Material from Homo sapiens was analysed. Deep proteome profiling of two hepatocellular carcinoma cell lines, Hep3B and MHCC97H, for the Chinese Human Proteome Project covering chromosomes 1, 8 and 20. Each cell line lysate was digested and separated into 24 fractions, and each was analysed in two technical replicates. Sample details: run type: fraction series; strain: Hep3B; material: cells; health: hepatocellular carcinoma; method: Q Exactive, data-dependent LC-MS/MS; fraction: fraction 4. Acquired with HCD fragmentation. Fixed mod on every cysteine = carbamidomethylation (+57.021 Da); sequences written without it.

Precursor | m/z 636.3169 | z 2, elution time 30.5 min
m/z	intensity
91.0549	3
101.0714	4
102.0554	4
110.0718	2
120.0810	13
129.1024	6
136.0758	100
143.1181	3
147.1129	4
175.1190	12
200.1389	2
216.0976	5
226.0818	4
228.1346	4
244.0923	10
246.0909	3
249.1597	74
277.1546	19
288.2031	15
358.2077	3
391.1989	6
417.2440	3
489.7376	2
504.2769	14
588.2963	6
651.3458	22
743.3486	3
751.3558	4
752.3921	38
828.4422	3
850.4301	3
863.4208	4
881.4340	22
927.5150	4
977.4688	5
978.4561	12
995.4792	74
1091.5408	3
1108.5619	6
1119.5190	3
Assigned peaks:
* 175.1190 = y1 +R
* 288.2031 = y2 +L
* 417.2440 = y3 +E
* 504.2769 = y4 +S
* 651.3458 = y5 +F
* 752.3921 = y6 +T
* 881.4340 = y7 +E
* 995.4792 = y8 +N
* 1108.5619 = y9 +L
* 277.1546 = b2 +YL
* 391.1989 = b3 +N
* 863.4208 = y7-H2O
* 977.4688 = y8-H2O
* 978.4561 = y8-NH3
* 1091.5408 = y9-NH3
* 249.1597 = a2
* 200.1389 = int(LN-CO)
* 216.0976 = int(NE-CO)
* 226.0818 = int(NE-H2O)
* 228.1346 = int(LN)
* 244.0923 = int(NE)
* 102.0554 = immonium E
* 120.0810 = immonium F
* 136.0758 = immonium Y
Ranking:
#1 YLNETFSELR	99%
Mods: none
Elemental formula: C57H86N14O19
Precursor error: -0.1 ppm
Protein: Multifunctional protein CAD (CAD, P27708)
Species: Homo sapiens
Measured neutral mass: 1270.619 Da
Stretches of unproven order: none